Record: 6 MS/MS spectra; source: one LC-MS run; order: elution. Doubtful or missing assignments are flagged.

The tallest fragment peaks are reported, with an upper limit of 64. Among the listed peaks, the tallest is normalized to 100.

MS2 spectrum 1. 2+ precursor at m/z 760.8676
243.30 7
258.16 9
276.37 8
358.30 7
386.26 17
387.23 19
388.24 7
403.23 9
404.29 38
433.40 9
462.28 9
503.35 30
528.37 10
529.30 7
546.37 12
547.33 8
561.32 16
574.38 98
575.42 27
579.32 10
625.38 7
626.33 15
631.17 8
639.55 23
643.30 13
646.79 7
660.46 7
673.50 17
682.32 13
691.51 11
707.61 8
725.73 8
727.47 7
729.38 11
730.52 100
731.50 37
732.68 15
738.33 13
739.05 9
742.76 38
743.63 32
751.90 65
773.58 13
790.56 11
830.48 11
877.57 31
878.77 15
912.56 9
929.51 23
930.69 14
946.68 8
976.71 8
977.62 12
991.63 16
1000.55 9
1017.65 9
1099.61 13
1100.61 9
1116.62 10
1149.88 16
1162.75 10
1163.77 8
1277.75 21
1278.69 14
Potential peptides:
- IEDGNNFGVAVQEK picked at isotope +1 - very likely
Calculated mass: 1518.7314 Da
Explained intensity: 64%
Bond coverage: 10 of 13
Source protein: Proteasome activator complex subunit 1 (PSME1, Q06323)
Residues: 142-155
Species: Homo sapiens
Fragment ions:
243.30 7 b2
258.16 9 y2-H2O
276.37 8 y2
358.30 7 b3
386.26 17 y3-H2O
387.23 19 a4 or y3-NH3
388.24 7 n/a
403.23 9 n/a
404.29 38 y3
433.40 9 n/a
462.28 9 n/a
503.35 30 y4
528.37 10 n/a
529.30 7 b5
546.37 12 n/a
547.33 8 n/a
561.32 16 n/a
574.38 98 y5
575.42 27 y5 M+1
579.32 10 n/a
625.38 7 b6-H2O
626.33 15 b6-NH3
631.17 8 n/a
639.55 23 y12++
643.30 13 b6
646.79 7 n/a
660.46 7 n/a
673.50 17 y6
682.32 13 n/a
691.51 11 n/a
707.61 8 n/a
725.73 8 n/a
727.47 7 n/a
729.38 11 n/a
730.52 100 y7
731.50 37 y7 M+1
732.68 15 n/a
738.33 13 n/a
739.05 9 n/a
742.76 38 n/a
743.63 32 n/a
751.90 65 n/a
773.58 13 n/a
790.56 11 b7
830.48 11 b8-NH3
877.57 31 y8
878.77 15 y8 M+1
912.56 9 n/a
929.51 23 b9-NH3
930.69 14 b9-NH3 M+1
946.68 8 b9
976.71 8 n/a
977.62 12 n/a
991.63 16 y9
1000.55 9 b10-NH3
1017.65 9 b10
1099.61 13 b11-NH3
1100.61 9 b11-NH3 M+1
1116.62 10 b11
1149.88 16 n/a
1162.75 10 y11
1163.77 8 y11 M+1
1277.75 21 y12
1278.69 14 y12 M+1

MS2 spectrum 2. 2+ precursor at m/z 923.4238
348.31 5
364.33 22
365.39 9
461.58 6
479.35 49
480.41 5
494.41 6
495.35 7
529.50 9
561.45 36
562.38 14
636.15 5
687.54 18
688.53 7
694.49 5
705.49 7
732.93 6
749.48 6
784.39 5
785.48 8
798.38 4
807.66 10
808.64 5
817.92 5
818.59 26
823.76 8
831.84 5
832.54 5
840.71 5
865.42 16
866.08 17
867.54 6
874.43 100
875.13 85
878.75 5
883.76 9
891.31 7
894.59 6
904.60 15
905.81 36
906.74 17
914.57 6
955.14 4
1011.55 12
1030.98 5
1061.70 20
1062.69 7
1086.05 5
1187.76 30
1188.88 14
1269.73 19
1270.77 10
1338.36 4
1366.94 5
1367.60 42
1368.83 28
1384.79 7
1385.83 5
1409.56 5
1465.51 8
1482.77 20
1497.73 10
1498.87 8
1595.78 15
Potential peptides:
- IHIDPEIQDGS[+79.9663]PTTSR - very likely
Calculated mass: 1844.8306 Da
Precursor error: +1.3 ppm
Explained intensity: 56%
Bond coverage: 7 of 15
Source protein: PDZ and LIM domain protein 4 (PDLIM4, P50479)
Residues: 102-117
Species: Homo sapiens
Fragment ions:
348.31 5 n/a
364.33 22 b3
365.39 9 n/a
461.58 6 n/a
479.35 49 b4
480.41 5 b4 M+1
494.41 6 n/a
495.35 7 n/a
529.50 9 n/a
561.45 36 y5
562.38 14 y5 M+1
636.15 5 n/a
687.54 18 y7-H3PO4 or b6-H2O
688.53 7 n/a
694.49 5 n/a
705.49 7 b6
732.93 6 y13-H2O++
749.48 6 y14-H3PO4++
784.39 5 n/a
785.48 8 y7
798.38 4 y14++
807.66 10 n/a
808.64 5 n/a
817.92 5 n/a
818.59 26 b7
823.76 8 n/a
831.84 5 n/a
832.54 5 n/a
840.71 5 n/a
865.42 16 n/a
866.08 17 n/a
867.54 6 n/a
874.43 100 parent-H3PO4++
875.13 85 n/a
878.75 5 n/a
883.76 9 n/a
891.31 7 n/a
894.59 6 n/a
904.60 15 n/a
905.81 36 n/a
906.74 17 n/a
914.57 6 parent-H2O++
955.14 4 n/a
1011.55 12 y9-NH3
1030.98 5 n/a
1061.70 20 b9
1062.69 7 b9 M+1
1086.05 5 n/a
1187.76 30 b11-H3PO4
1188.88 14 b11-H3PO4 M+1
1269.73 19 y12-H3PO4
1270.77 10 n/a
1338.36 4 n/a
1366.94 5 n/a
1367.60 42 y12
1368.83 28 n/a
1384.79 7 y13-H3PO4
1385.83 5 b13-H3PO4
1409.56 5 n/a
1465.51 8 n/a
1482.77 20 y13
1497.73 10 y14-H3PO4
1498.87 8 y14-H3PO4 M+1
1595.78 15 y14

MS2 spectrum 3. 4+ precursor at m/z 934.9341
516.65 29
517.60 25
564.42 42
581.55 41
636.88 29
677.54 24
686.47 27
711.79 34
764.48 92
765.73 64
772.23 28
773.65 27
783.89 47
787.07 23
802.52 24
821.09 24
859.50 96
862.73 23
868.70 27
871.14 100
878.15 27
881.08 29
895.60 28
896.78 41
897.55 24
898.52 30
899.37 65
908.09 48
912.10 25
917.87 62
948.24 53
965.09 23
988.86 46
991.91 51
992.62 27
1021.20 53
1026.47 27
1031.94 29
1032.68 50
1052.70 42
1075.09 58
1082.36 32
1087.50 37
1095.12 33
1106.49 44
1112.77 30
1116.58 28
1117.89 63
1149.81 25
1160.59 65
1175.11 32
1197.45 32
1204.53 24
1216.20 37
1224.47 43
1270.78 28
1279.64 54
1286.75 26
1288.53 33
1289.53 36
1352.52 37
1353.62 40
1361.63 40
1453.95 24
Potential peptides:
- KEKEEEELFPESERPEMLSEQEHMSISGSSAR picked at isotope +1 - toss-up
- KEKEEEELFPESERPEMLSEQ[+0.9840]EHMSISGSSAR - long shot
- KEKEEEELFPESER[+0.9840]PEMLSEQEHMSISGSSAR - long shot
Fragment ions for the leading candidate:
516.65 29 n/a
517.60 25 n/a
564.42 42 y6
581.55 41 n/a
636.88 29 n/a
677.54 24 y7
686.47 27 n/a
711.79 34 y19+++
764.48 92 y8
765.73 64 n/a
772.23 28 n/a
773.65 27 b6 or b19+++
783.89 47 n/a
787.07 23 n/a
802.52 24 n/a
821.09 24 n/a
859.50 96 n/a
862.73 23 n/a
868.70 27 n/a
871.14 100 n/a
878.15 27 n/a
881.08 29 b14++
895.60 28 y9
896.78 41 n/a
897.55 24 n/a
898.52 30 n/a
899.37 65 n/a
908.09 48 y24+++
912.10 25 n/a
917.87 62 n/a
948.24 53 n/a
965.09 23 n/a
988.86 46 y18++ or y26+++
991.91 51 n/a
992.62 27 n/a
1021.20 53 n/a
1026.47 27 n/a
1031.94 29 y27+++
1032.68 50 y10
1052.70 42 n/a
1075.09 58 n/a
1082.36 32 n/a
1087.50 37 b27+++
1095.12 33 n/a
1106.49 44 b28+++
1112.77 30 n/a
1116.58 28 n/a
1117.89 63 y29+++
1149.81 25 n/a
1160.59 65 y30+++
1175.11 32 n/a
1197.45 32 n/a
1204.53 24 n/a
1216.20 37 n/a
1224.47 43 b20++
1270.78 28 n/a
1279.64 54 n/a
1286.75 26 n/a
1288.53 33 b21++
1289.53 36 y12
1352.52 37 n/a
1353.62 40 n/a
1361.63 40 n/a
1453.95 24 n/a

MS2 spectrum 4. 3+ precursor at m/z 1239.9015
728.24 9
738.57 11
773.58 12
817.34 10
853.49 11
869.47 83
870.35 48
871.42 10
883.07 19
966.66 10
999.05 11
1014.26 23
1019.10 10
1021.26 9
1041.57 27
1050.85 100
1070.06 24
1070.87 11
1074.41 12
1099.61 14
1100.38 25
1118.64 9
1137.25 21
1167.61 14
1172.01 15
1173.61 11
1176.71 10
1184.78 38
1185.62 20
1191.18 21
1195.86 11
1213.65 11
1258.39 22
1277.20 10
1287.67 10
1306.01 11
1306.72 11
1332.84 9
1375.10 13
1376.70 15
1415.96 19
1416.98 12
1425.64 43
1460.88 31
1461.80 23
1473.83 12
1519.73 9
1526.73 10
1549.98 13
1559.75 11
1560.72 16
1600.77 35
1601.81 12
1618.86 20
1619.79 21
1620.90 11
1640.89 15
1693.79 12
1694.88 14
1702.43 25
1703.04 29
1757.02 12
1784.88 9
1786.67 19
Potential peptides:
- TEEQKTEVEETAGSVPAEELVEM[+15.9949]DAEPQ[+0.9840]EAEPAK - likely
Fragment ions:
728.24 9 n/a
738.57 11 n/a
773.58 12 y7
817.34 10 n/a
853.49 11 y8-NH3
869.47 83 n/a
870.35 48 n/a
871.42 10 n/a
883.07 19 n/a
966.66 10 y17++
999.05 11 n/a
1014.26 23 n/a
1019.10 10 n/a
1021.26 9 n/a
1041.57 27 n/a
1050.85 100 y19++
1070.06 24 n/a
1070.87 11 n/a
1074.41 12 b9
1099.61 14 n/a
1100.38 25 y20++
1118.64 9 n/a
1137.25 21 n/a
1167.61 14 y11-H2O
1172.01 15 y22++
1173.61 11 n/a
1176.71 10 n/a
1184.78 38 b22-H2O++
1185.62 20 n/a
1191.18 21 n/a
1195.86 11 n/a
1213.65 11 n/a
1258.39 22 y24++ or b23-H2O++
1277.20 10 n/a
1287.67 10 b11-NH3
1306.01 11 n/a
1306.72 11 n/a
1332.84 9 n/a
1375.10 13 n/a
1376.70 15 n/a
1415.96 19 n/a
1416.98 12 n/a
1425.64 43 n/a
1460.88 31 n/a
1461.80 23 n/a
1473.83 12 n/a
1519.73 9 b14
1526.73 10 n/a
1549.98 13 n/a
1559.75 11 n/a
1560.72 16 y14
1600.77 35 b15-H2O
1601.81 12 b15-H2O M+1
1618.86 20 b15
1619.79 21 b15 M+1
1620.90 11 n/a
1640.89 15 n/a
1693.79 12 n/a
1694.88 14 n/a
1702.43 25 b31++
1703.04 29 n/a
1757.02 12 n/a
1784.88 9 y16-H2O
1786.67 19 b33++ or b17

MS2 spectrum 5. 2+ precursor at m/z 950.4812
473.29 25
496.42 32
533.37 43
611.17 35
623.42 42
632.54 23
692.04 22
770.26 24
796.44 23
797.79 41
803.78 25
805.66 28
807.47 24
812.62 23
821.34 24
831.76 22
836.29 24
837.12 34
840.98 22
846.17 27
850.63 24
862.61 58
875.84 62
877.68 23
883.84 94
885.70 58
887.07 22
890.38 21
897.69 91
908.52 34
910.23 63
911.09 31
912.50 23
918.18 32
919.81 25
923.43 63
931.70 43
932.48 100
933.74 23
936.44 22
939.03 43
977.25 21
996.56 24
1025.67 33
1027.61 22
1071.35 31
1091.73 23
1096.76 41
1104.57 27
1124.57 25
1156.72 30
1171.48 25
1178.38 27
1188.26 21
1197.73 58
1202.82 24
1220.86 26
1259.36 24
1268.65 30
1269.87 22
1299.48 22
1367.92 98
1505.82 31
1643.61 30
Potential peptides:
- LAPITSDPTEATAVGAVEAS - very likely
Calculated mass: 1898.9473 Da
Precursor error: +0.3 ppm
Explained intensity: 19%
Bond coverage: 8 of 19
Source protein: Pyruvate kinase PKM (PKM, P14618)
Residues: 401-420
Species: Homo sapiens
Peptide ends: one end was not made by the enzyme
Fragment ions:
473.29 25 n/a
496.42 32 b5
533.37 43 y6
611.17 35 n/a
623.42 42 n/a
632.54 23 y7
692.04 22 n/a
770.26 24 n/a
796.44 23 n/a
797.79 41 n/a
803.78 25 n/a
805.66 28 n/a
807.47 24 n/a
812.62 23 n/a
821.34 24 n/a
831.76 22 n/a
836.29 24 n/a
837.12 34 n/a
840.98 22 n/a
846.17 27 n/a
850.63 24 n/a
862.61 58 n/a
875.84 62 n/a
877.68 23 n/a
883.84 94 n/a
885.70 58 n/a
887.07 22 n/a
890.38 21 n/a
897.69 91 n/a
908.52 34 n/a
910.23 63 n/a
911.09 31 n/a
912.50 23 n/a
918.18 32 n/a
919.81 25 n/a
923.43 63 n/a
931.70 43 n/a
932.48 100 n/a
933.74 23 n/a
936.44 22 n/a
939.03 43 n/a
977.25 21 n/a
996.56 24 n/a
1025.67 33 b10
1027.61 22 n/a
1071.35 31 n/a
1091.73 23 n/a
1096.76 41 b11
1104.57 27 n/a
1124.57 25 n/a
1156.72 30 n/a
1171.48 25 n/a
1178.38 27 n/a
1188.26 21 n/a
1197.73 58 b12
1202.82 24 y13
1220.86 26 n/a
1259.36 24 n/a
1268.65 30 b13
1269.87 22 n/a
1299.48 22 n/a
1367.92 98 b14
1505.82 31 y16
1643.61 30 n/a

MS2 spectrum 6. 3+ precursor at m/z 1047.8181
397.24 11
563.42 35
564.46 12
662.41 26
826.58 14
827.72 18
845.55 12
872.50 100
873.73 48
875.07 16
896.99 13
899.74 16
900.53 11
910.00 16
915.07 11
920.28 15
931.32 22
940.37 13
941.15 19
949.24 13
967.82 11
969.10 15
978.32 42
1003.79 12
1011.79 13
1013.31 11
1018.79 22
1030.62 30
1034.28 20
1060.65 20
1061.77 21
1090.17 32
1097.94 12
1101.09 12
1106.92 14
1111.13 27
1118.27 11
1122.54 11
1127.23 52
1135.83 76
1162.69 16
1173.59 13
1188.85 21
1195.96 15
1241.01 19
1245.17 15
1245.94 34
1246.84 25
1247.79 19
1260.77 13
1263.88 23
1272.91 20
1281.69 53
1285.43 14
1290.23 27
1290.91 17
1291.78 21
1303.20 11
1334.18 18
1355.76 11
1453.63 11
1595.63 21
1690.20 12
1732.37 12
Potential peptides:
- SQHVNGGVMN[+0.9840]GLEQSEEVGQGMPLVSEGDR - toss-up
- SQHVN[+0.9840]GGVMNGLEQSEEVGQGMPLVSEGDR - long shot
Localization is not certain.
Fragment ions for the leading candidate:
397.24 11 n/a
563.42 35 y5
564.46 12 y5 M+1
662.41 26 y6
826.58 14 n/a
827.72 18 n/a
845.55 12 y16++
872.50 100 y8
873.73 48 n/a
875.07 16 n/a
896.99 13 n/a
899.74 16 b17++
900.53 11 n/a
910.00 16 n/a
915.07 11 n/a
920.28 15 n/a
931.32 22 n/a
940.37 13 n/a
941.15 19 n/a
949.24 13 b18++
967.82 11 n/a
969.10 15 n/a
978.32 42 n/a
1003.79 12 y9
1011.79 13 n/a
1013.31 11 n/a
1018.79 22 n/a
1030.62 30 y19++
1034.28 20 n/a
1060.65 20 y10
1061.77 21 n/a
1090.17 32 n/a
1097.94 12 n/a
1101.09 12 n/a
1106.92 14 n/a
1111.13 27 n/a
1118.27 11 n/a
1122.54 11 n/a
1127.23 52 n/a
1135.83 76 b22++
1162.69 16 n/a
1173.59 13 n/a
1188.85 21 y11
1195.96 15 n/a
1241.01 19 b24++
1245.17 15 n/a
1245.94 34 y12
1246.84 25 y12 M+1
1247.79 19 n/a
1260.77 13 n/a
1263.88 23 n/a
1272.91 20 n/a
1281.69 53 n/a
1285.43 14 n/a
1290.23 27 b25++
1290.91 17 n/a
1291.78 21 n/a
1303.20 11 n/a
1334.18 18 n/a
1355.76 11 n/a
1453.63 11 n/a
1595.63 21 n/a
1690.20 12 n/a
1732.37 12 n/a

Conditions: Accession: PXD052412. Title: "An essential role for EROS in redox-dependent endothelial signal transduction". organism=Homo sapiens. For digestion, trypsin was used. The instrument in this experiment was LTQ Orbitrap Elite; ions were fragmented by CID. Fragment tolerance: 0.5 m/z.